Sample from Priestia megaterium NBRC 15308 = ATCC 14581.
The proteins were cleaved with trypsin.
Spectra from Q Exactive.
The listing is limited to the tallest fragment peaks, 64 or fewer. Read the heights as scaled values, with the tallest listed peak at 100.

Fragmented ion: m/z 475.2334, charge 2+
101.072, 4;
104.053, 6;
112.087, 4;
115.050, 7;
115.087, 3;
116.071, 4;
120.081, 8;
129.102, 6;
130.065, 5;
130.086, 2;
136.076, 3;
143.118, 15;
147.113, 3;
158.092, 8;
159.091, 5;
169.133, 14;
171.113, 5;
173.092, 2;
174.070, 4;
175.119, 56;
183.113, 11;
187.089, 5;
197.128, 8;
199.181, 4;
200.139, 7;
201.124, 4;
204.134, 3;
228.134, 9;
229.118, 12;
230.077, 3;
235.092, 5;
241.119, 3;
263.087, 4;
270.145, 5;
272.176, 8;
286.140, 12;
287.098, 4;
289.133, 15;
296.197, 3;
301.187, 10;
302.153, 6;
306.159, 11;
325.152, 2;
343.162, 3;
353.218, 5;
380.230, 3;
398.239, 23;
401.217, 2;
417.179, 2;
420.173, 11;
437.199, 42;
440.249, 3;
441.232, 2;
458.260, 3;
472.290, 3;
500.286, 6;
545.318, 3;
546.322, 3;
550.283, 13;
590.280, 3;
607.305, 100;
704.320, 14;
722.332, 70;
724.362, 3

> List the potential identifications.
GGIDGIMMR (confident, 99%)

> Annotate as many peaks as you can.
[(607.31, "y5"), (722.33, "y6"), (175.12, "y1"), (437.20, "y3"), (289.13, "y2-NH3"), (143.12, "internal GI-CO"), (704.32, "y6-H2O"), (550.28, "y4"), (286.14, "internal GID"), (229.12, "internal ID"), (420.17, "y3-NH3"), (306.16, "y2"), (228.13, "b3"), (158.09, "y1-NH3"), (115.05, "b2"), (200.14, "a3"), (302.15, "internal GIM"), (104.05, "Imm-M"), (171.11, "internal GI"), (235.09, "internal MM-CO"), (201.12, "internal ID-CO"), (263.09, "internal MM"), (112.09, "Imm-R-NH3"), (590.28, "y5-NH3"), (343.16, "b4"), (325.15, "b4-H2O"), (417.18, "internal DGIM")]

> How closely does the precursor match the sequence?
Theoretical m/z = 475.2333, thus error = +0.1 ppm.

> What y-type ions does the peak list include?
y1, y2, y3, y4, y5 and y6.

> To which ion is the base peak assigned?
m/z 607.305 is identified as y5, representing the last 5 residues (GIMMR), charge 1+.